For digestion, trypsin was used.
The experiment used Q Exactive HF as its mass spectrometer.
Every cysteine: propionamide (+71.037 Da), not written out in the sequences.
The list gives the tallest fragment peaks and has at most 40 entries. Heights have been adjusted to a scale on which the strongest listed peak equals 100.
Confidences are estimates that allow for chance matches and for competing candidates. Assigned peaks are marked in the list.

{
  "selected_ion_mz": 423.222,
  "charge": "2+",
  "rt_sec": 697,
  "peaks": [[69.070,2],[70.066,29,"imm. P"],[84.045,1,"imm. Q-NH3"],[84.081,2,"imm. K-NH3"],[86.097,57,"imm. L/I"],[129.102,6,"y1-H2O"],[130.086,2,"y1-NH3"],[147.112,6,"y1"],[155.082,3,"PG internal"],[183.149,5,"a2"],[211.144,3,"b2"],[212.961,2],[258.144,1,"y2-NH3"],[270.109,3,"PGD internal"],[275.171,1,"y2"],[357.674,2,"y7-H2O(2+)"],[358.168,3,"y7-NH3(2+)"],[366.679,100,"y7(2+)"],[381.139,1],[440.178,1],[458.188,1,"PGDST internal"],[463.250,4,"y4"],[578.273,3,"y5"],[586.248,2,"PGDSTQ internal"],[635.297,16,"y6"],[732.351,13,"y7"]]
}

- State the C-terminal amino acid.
  K = lysine.

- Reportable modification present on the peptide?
  No, there is none to report.

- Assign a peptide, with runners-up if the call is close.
  IPGDSTQK
Probability: 99%

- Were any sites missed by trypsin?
  No.

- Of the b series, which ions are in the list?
  b2.

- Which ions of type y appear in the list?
  y1, y2, y4, y5, y6 and y7.